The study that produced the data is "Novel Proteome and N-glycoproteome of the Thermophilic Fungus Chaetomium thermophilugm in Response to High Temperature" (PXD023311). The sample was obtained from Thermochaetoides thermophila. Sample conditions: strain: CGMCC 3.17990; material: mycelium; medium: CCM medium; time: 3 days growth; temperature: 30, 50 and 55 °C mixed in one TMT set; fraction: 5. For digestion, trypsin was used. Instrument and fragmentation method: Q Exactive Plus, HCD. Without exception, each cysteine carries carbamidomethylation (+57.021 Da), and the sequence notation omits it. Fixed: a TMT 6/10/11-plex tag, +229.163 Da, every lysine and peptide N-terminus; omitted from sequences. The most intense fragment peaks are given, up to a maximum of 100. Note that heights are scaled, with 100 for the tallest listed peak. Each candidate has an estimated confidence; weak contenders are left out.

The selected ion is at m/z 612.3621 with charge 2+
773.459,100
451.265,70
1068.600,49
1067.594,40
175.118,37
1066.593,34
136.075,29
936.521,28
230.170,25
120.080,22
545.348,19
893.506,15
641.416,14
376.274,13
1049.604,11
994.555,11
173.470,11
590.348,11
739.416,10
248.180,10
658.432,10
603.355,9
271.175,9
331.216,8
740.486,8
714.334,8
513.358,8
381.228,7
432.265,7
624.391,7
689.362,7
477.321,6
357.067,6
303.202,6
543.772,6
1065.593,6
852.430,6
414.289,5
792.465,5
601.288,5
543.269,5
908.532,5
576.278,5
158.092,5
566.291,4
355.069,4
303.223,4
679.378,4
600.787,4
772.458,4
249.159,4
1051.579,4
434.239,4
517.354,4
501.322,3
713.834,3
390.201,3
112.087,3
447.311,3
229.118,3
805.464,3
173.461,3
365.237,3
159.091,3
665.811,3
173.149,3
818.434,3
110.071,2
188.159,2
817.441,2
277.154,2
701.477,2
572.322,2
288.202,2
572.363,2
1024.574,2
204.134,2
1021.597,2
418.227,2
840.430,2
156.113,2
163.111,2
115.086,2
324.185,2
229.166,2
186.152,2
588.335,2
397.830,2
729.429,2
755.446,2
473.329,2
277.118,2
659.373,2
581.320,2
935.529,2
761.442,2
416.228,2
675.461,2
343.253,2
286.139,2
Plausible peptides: {"TTLLDYLR": "99%"}
Theoretical neutral mass: 1222.7124 Da; Precursor error: -2.3 ppm; Explained intensity: 50%; Bonds covered: 7 of 7; Precursor neutral mass: 1222.710 Da
Assignments:
112.087: immonium R-17
136.075: immonium Y
158.092: y1-17
175.118: y1
229.118: int. LD
230.170: tag ion
249.159: int. YL-28
271.175: y2-17
277.154: int. YL
288.202: y2
303.223: a1
331.216: b1
432.265: b2
434.239: y3-17
451.265: y3
517.354: a3
545.348: b3
566.291: y4
603.355: precursor-18(2+)
658.432: b4
679.378: y5
755.446: b5-18
773.459: b5
792.465: y6
893.506: y7
908.532: a6
936.521: b6
1049.604: b7